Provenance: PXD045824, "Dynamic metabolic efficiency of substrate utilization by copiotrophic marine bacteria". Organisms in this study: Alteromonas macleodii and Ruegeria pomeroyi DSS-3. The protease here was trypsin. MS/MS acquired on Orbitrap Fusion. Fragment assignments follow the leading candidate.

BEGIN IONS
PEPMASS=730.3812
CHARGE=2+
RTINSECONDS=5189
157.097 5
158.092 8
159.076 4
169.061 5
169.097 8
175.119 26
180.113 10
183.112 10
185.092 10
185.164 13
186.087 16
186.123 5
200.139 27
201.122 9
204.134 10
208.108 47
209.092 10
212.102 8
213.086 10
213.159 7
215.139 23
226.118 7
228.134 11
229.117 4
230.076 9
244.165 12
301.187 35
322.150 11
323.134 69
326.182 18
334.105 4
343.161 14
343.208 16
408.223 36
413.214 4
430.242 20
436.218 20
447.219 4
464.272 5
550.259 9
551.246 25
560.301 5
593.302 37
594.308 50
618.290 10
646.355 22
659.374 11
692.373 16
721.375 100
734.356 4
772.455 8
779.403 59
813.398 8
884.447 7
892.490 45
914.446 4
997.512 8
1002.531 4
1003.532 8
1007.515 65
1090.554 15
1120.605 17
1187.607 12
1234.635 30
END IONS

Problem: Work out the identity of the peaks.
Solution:
ion	m/z
int. SP-CO	157.10
y1-NH3	158.09
int. PA	169.10
y1	175.12
int. LS-H2O	183.11
int. SP	185.09
int. NI-CO	200.14
int. LS	201.12
b2-H2O	208.11
b2-NH3	209.09
int. PN	212.10
b2	226.12
int. NI	228.13
int. ID	229.12
b3-H2O	322.15
b3-NH3	323.13
y3-NH3	326.18
int. NID	343.16
y3	343.21
y4-NH3	413.21
y4	430.24
b4-NH3	436.22
b5-H2O	550.26
b5-NH3	551.25
y5	593.30
y6	692.37
parent-H2O^2+	721.38
y7	779.40
y8	892.49
y9	1007.52
y10	1120.61
y11	1234.64

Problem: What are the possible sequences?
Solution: QPNIDLSVYSPAR
Assignment confidence: confident
Could also be: none
Further peaks fit a co-eluting peptide: ASFTPHMDM[+15.9949]GDNVIVINADK (3+), giving b2 159.08, y4 447.22, y5 560.30, y6 659.37, y7 772.46